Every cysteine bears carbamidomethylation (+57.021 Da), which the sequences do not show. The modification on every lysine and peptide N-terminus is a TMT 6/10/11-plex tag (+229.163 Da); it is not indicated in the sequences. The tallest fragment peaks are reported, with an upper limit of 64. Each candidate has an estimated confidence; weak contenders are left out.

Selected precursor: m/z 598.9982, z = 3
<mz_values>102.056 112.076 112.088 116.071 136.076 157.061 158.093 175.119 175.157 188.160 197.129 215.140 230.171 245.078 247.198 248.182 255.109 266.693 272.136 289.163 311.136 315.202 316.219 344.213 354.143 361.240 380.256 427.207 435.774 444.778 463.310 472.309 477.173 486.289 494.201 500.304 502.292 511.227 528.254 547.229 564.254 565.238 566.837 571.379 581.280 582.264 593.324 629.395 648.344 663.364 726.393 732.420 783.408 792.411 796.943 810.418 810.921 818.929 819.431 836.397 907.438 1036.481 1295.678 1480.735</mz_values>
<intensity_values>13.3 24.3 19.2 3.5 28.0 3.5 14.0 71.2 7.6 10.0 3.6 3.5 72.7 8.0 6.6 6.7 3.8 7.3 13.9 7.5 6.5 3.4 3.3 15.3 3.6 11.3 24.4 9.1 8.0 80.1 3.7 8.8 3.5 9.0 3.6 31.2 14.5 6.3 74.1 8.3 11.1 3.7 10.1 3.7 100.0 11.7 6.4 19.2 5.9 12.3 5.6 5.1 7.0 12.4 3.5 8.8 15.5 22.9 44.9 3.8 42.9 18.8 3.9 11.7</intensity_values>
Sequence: FLRLEDFLDNQR
Match confidence: probable
Modifications: only the fixed ones
Formula: C78[13C]4H128N21[15N]O23
Precursor error: +5.6 ppm
Bonds covered: 4 of 11
Protein match: Serine/threonine-protein kinase N2 (Pkn2, Q8BWW9)
Residues: 447-458
Species: Mus musculus
Annotated peaks:
175.119 y1
792.411 y6
907.438 y7
1036.481 y8
380.256 b4^2+
444.778 b5^2+
502.292 b6^2+
810.921 b11^2+
158.093 y1-NH3
472.309 b2-H2O
629.395 b3-NH3
315.202 b3-NH3^2+
435.774 b5-H2O^2+
593.324 p-NH3^3+
102.056 immonium E
112.088 immonium R-NH3
230.171 cleaved tag

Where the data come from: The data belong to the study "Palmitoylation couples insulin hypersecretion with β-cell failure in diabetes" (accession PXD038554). Organism(s): Mus musculus. Conditions of this sample: material: pancreatic islets; extract: acyl-RAC palmitoylated protein enrichment. Enzyme used for proteolysis: trypsin. Acquired on Q Exactive HF.